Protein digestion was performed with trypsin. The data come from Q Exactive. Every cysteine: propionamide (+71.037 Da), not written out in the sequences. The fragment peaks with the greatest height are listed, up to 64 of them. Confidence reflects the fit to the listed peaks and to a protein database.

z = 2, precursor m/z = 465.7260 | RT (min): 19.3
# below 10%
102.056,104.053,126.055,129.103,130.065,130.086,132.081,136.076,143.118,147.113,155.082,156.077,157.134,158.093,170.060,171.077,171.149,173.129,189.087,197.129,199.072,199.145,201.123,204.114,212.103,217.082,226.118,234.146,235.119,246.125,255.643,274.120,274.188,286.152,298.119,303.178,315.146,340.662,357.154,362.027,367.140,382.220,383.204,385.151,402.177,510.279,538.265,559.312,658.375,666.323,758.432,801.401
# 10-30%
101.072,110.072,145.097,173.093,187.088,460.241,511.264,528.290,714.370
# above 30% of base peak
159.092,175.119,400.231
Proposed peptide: ESWQPQR
How sure: 99%
Modified residues: none | Precursor error: +2.1 ppm | Matched intensity: 57% | Bonds covered: 6 of 6 | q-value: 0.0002 | Precursor neutral mass: 929.437 Da | Order not fixed by the main ion series: none
Ions assigned: [(101.07, "Q immonium"), (102.06, "a1"), (158.09, "y1-NH3"), (159.09, "W immonium"), (175.12, "y1"), (189.09, "a2"), (199.07, "b2-H2O"), (217.08, "b2"), (226.12, "QP internal"), (246.13, "SW-CO internal"), (274.12, "SW internal"), (286.15, "y2-NH3"), (303.18, "y2"), (315.15, "WQ internal"), (382.22, "y3-H2O"), (383.20, "y3-NH3"), (385.15, "b3-H2O"), (400.23, "y3"), (402.18, "SWQ internal"), (510.28, "y4-H2O"), (511.26, "y4-NH3"), (528.29, "y4"), (714.37, "y5"), (801.40, "y6")]